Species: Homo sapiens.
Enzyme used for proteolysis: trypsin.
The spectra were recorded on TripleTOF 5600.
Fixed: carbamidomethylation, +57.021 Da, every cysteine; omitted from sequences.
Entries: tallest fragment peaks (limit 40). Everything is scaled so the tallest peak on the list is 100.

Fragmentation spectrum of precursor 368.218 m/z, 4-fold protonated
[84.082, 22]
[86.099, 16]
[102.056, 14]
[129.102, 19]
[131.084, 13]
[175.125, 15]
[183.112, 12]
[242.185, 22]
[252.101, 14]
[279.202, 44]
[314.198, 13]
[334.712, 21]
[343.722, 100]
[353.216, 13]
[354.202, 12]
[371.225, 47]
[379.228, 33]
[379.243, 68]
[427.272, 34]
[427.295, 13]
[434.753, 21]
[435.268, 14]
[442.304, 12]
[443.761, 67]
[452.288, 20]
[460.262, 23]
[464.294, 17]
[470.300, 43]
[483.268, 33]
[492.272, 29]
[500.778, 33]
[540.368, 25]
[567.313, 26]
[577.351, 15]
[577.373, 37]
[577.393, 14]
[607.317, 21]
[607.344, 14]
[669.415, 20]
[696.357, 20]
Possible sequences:
* KLEVNEAELLRR - very strong, 99%
Elemental formula: C63H112N20O20
Species: Homo sapiens
Observed mass: 1468.843 Da
Peak labels: 84.082 Imm-K-NH3; 86.099 Imm-L/I; 102.056 Imm-E; 242.185 b2; 279.202 y4²⁺; 314.198 y2-NH3; 334.712 y5-H2O²⁺; 343.722 y5²⁺; 353.216 b3-H2O; 354.202 b3-NH3; 371.225 b3; 379.243 y6²⁺; 427.272 y3-NH3; 434.753 y7-H2O²⁺; 442.304 a4; 443.761 y7²⁺; 452.288 b4-H2O; 470.300 b4; 492.272 y8-NH3²⁺; 500.778 y8²⁺; 540.368 y4-NH3; 567.313 b5-NH3; 669.415 y5-NH3; 696.357 b6-NH3